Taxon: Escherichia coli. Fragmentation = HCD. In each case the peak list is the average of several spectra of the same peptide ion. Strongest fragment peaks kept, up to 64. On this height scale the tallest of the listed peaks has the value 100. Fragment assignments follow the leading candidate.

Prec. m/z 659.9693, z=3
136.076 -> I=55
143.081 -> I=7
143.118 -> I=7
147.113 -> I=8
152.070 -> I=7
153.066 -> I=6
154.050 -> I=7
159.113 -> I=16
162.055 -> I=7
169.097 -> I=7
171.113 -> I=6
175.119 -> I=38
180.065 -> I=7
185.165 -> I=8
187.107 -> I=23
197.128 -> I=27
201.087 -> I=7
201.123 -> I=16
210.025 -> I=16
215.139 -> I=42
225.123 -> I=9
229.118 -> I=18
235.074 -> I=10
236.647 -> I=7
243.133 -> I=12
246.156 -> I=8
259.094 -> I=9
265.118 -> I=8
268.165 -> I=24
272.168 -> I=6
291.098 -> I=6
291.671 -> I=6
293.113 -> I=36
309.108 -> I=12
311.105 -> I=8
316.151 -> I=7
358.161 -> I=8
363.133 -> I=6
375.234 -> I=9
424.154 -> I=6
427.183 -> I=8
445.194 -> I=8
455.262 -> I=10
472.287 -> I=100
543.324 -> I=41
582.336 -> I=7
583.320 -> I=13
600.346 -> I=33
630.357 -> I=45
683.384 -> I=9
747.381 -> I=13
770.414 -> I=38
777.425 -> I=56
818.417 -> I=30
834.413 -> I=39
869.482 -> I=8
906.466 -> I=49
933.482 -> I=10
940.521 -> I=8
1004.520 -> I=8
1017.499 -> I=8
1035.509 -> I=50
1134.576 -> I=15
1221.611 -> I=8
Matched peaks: 136.08 Imm-Y | 175.12 y1 | 215.14 a2 | 225.12 b2-H2O | 236.65 y4++ | 243.13 b2 | 291.67 y5-H2O++ | 363.13 int. SM[Oxidation]Q | 375.23 y3 | 455.26 y4-NH3 | 472.29 y4 | 582.34 y5-H2O | 583.32 y5-NH3 | 600.35 y5 | 683.38 y6-CH4SO | 747.38 y6 | 770.41 y7-CH4SO | 834.41 y7 | 869.48 y8-CH4SO | 933.48 y8 | 940.52 y9-CH4SO | 1004.52 y9
Top candidate: EIYEM[Oxidation]YEAVSM[Oxidation]QPSLR
Estimated confidence: very strong
Elemental formula: C85H132N20O30S2
Share of listed intensity explained: 42%
Bond coverage: 9 of 15